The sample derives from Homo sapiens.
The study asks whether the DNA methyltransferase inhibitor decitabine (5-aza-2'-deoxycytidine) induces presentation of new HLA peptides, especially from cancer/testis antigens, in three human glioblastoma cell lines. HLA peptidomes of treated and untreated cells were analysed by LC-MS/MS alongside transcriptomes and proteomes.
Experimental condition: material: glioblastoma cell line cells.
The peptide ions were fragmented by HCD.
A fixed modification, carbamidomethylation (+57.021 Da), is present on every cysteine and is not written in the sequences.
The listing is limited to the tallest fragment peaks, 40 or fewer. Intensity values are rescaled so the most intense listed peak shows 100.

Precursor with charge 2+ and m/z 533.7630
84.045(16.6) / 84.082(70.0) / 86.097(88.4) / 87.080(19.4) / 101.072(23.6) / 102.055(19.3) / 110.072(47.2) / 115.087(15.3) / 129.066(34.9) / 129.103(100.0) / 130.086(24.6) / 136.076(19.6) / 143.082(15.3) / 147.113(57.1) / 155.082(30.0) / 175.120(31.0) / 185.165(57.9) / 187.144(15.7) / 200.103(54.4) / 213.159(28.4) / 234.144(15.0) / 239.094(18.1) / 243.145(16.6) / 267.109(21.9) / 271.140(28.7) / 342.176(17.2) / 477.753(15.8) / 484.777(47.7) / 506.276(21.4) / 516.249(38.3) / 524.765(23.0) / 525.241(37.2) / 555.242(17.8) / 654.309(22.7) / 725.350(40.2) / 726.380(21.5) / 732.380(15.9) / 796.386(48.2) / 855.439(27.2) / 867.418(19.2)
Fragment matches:
mz,ion
147.113,y1 +K
234.144,y2 +S
555.242,y5 +M[+15.9949]SS
654.309,y6 +V
725.350,y7 +A
796.386,y8 +A
867.418,y9 +A
129.066,b2 +GA
200.103,b3 +A
271.140,b4 +A
342.176,b5 +A
129.103,y1-H2O
130.086,y1-NH3
101.072,a2
243.145,a4
524.765,p-H2O^2
84.082,K-NH3 immonium
Top candidate: GAAAAAVM[+15.9949]SSSK (confidence 99%)
Modifications: oxidation on M8 | Formula: C42H75N13O17S | Protein match: Histone deacetylase complex subunit SAP130 (SAP130, Q9H0E3) | Organism: Homo sapiens | Neutral mass: 1065.511 Da